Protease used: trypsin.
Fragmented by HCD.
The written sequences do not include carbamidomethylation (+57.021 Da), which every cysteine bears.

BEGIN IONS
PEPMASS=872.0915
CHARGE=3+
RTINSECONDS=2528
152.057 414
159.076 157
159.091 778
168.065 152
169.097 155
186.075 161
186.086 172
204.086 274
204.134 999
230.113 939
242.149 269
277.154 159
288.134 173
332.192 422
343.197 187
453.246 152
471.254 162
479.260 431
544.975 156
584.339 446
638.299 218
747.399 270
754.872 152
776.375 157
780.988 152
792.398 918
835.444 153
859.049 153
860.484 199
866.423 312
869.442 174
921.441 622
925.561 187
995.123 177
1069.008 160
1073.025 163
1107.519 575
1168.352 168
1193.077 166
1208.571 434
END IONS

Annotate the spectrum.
{"204.13": "y2", "332.19": "y3", "479.26": "y4", "792.40": "y7", "921.44": "y8", "1107.52": "y9", "1208.57": "y10", "1193.08": "y21^2+", "230.11": "b2", "343.20": "b3", "471.25": "b5", "584.34": "b6", "747.40": "b7", "860.48": "b8", "453.25": "b5-18", "159.08": "int AS", "186.09": "int GQ", "242.15": "int QL", "277.15": "int IY", "288.13": "int TW", "159.09": "imm(W)"}

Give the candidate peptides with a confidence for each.
* TQLGAIYIDASCLTWEGQQFQGK 99%

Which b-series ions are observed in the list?
b2, b3, b5, b6, b7 and b8.

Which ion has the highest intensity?
m/z 204.134 is labelled y2, which refers to the last 2 residues (GK), charge 1+.

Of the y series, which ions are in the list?
y2, y3, y4, y7, y8, y9, y10 and y21.